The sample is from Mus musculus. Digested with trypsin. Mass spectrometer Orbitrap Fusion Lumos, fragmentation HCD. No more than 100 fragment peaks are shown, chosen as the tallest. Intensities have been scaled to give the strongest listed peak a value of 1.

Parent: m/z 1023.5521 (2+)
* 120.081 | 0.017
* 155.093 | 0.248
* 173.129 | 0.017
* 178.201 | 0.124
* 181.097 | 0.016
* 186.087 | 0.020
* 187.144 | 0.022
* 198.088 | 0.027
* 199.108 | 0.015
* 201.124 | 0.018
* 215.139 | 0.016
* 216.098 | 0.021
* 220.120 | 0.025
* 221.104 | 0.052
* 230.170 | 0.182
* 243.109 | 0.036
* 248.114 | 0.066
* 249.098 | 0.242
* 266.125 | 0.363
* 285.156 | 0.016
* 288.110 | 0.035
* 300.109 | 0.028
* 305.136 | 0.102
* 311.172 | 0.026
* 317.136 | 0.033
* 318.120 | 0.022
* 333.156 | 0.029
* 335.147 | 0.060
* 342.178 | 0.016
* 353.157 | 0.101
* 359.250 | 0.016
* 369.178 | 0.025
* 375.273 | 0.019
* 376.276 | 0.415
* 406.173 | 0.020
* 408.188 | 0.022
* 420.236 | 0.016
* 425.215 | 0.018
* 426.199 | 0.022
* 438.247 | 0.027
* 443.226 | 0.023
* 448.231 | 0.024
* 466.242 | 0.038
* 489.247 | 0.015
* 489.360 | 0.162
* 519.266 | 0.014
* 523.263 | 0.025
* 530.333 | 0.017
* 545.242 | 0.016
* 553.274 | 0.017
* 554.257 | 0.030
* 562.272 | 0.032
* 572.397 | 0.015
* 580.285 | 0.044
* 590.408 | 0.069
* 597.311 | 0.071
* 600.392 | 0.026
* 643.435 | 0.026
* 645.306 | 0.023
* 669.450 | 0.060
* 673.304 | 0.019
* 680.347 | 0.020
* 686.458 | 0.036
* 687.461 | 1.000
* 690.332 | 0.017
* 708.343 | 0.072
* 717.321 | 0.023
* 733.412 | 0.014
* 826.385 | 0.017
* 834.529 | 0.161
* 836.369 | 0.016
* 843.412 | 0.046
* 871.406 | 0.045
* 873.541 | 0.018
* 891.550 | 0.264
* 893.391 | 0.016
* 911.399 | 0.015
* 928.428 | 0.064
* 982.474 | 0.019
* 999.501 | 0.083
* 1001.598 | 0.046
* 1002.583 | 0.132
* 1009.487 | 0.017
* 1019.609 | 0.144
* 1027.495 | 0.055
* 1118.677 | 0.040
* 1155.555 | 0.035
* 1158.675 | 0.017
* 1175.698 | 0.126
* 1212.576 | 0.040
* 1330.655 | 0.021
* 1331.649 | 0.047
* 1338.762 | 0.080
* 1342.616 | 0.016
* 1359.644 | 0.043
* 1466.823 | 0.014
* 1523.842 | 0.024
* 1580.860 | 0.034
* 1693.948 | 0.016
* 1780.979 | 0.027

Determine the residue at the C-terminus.
Lysine [K].

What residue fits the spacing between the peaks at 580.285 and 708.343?
The match is glutamine (Q): gap 128.058, residue mass 128.059.

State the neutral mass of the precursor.
2045.090 Da = 2 × (m/z − 1.00728).

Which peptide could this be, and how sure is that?
* HQSLGGQYGVQGFPTIK(+229.16)	99%

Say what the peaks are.
y4+ (687.461), y1+ (376.276), b2+ (266.125), y6+ (891.550), b2-NH3+ (249.098), cleaved tag (230.170), y2+ (489.360), y5+ (834.529), y7+ (1019.609), y7-NH3+ (1002.583), y9+ (1175.698), b3+ (353.157), a10+ (999.501), y10+ (1338.762), b7+ (708.343), y3+ (590.408), b2-H2O+ (248.114), b9+ (928.428), y4-H2O+ (669.450), b3-H2O+ (335.147), b10+ (1027.495), a13+ (1331.649), y7-H2O+ (1001.598), a8+ (843.412), b8+ (871.406), b6+ (580.285), b13+ (1359.644), y8+ (1118.677), b12+ (1212.576), b4+ (466.242), internal-GGQ (243.109), b11+ (1155.555), y13+ (1580.860), b6-H2O+ (562.272), internal-QGF (333.156), a4+ (438.247), internal-QS-H2O (198.088), y15+ (1780.979), b5+ (523.263), b4-H2O+ (448.231), y12+ (1523.842), internal-TI-CO (187.144), internal-QS (216.098), a7+ (680.347), internal-GGQY (406.173), internal-GQ (186.087), y6-H2O+ (873.541), internal-SL (201.124), internal-SL-CO (173.129), immonium F (120.081), b10-H2O+ (1009.487), b7-H2O+ (690.332), y9-NH3+ (1158.675), internal-PT-H2O (181.097), b13-NH3+ (1342.616), internal-GVQ (285.156), internal-GVQG (342.178), internal-TI (215.139), y14+ (1693.948), y1-NH3+ (359.250), y3-H2O+ (572.397), internal-PT (199.108), b9-NH3+ (911.399), y11+ (1466.823)

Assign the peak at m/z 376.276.
mz=376.276; ion=y1+; description=the last residue (K), charge 1+

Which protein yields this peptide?
Protein disulfide-isomerase A6 (Pdia6, Q922R8), residues 86 to 102.

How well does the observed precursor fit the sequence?
Computed m/z 1023.5521, giving 0.0 ppm error.

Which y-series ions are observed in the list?
y1, y2, y3, y4, y5, y6, y7, y8, y9, y10, y11, y12, y13, y14 and y15.